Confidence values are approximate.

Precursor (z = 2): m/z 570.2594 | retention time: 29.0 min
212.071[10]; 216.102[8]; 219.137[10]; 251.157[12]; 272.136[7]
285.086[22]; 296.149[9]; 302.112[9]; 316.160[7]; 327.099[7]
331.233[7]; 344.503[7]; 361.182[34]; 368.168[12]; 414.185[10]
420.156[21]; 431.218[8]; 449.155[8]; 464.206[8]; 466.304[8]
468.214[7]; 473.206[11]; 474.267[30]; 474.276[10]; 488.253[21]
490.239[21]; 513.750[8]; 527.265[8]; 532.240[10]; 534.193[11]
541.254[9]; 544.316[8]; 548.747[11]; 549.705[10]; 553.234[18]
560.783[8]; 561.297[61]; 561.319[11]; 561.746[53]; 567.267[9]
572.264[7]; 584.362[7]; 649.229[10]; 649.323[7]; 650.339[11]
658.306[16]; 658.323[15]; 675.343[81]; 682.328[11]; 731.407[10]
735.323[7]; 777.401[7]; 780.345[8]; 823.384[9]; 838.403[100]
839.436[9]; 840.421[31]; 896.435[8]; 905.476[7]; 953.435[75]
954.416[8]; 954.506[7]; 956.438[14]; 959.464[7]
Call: WDYNSLADR
Chance of being right: 99%
Monoisotopic mass: 1138.5043 Da | Explained intensity: 47% | Protein: ABC transporter, periplasmic substrate-binding protein (BruAb2_0113, Q579X1) | Location: 242-250 | Protein's organism: Brucella abortus | Precursor neutral mass: 1138.504 Da | Order taken from the database: A7-R9
Peak annotations:
y2-18: 272.136
b2: 302.112
y3: 361.182
y8-18^2: 468.214
y4: 474.267
y5: 561.297
precursor-17^2: 561.746
b5-17: 649.229
y6-17: 658.323
y6: 675.343
y7: 838.403
y8: 953.435

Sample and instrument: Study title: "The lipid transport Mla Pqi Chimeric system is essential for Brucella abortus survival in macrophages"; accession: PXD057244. Sampled organism(s): Brucella abortus. The sample: material: cell lysate; extract: Strep-tag affinity pull-down of MpcA (MagStrep XT beads). Protein digestion was performed with trypsin. Instrument for these spectra: timsTOF Pro.